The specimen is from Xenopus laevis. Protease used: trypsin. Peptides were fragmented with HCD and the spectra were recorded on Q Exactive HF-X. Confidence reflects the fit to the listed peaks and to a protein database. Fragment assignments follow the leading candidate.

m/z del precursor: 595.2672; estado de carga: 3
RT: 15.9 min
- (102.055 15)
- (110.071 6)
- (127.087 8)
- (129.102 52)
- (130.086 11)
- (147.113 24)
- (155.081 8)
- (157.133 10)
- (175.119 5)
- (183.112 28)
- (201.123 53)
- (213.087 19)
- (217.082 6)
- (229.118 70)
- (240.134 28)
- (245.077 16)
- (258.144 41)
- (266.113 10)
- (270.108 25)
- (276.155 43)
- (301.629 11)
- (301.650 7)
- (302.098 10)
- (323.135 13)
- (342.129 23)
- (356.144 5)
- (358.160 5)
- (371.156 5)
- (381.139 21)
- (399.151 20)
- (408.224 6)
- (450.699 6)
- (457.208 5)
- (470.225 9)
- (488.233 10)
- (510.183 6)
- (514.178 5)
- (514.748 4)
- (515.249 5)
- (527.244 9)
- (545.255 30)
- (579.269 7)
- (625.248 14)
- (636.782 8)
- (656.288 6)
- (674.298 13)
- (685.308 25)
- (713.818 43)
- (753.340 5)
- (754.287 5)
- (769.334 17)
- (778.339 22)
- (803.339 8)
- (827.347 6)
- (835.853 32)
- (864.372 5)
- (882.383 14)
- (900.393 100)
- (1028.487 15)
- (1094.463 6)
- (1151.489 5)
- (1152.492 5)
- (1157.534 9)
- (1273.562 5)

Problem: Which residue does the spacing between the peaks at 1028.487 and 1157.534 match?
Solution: The residue matching the gap of 129.047 is glutamate (E), residue mass 129.043.

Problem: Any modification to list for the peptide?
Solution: No modifications to list.

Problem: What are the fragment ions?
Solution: 102.055: Imm-E | 127.087: int GP-CO | 129.102: y1-H2O | 130.086: y1-NH3 | 147.113: y1 | 155.081: int GP | 201.123: a2 | 213.087: int PD | 217.082: int DE-CO | 229.118: b2 | 245.077: int DE | 258.144: y2-H2O | 270.108: int GPD | 276.155: y2 | 302.098: int DEG | 342.129: int PDE | 356.144: int PEE | 358.160: b3 | 399.151: int DEGP | 450.699: y8++ | 470.225: y4-H2O | 488.233: y4 | 514.748: y9++ | 515.249: y9++ 13C | 527.244: y5-H2O | 545.255: y5 | 579.269: y10++ | 625.248: int PEEGPD | 636.782: y11++ | 656.288: y6-H2O | 674.298: y6 | 685.308: y12++ | 713.818: y13++ | 769.334: y14-H2O++ | 778.339: y14++ | 803.339: y7 | 827.347: y15-NH3++ | 835.853: y15++ | 882.383: y8-H2O | 900.393: y8 | 1028.487: y9 | 1157.534: y10

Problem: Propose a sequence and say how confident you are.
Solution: LDEGPDEKPEEGPDEK
Posterior probability: 0.99

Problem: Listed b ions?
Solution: b2 and b3.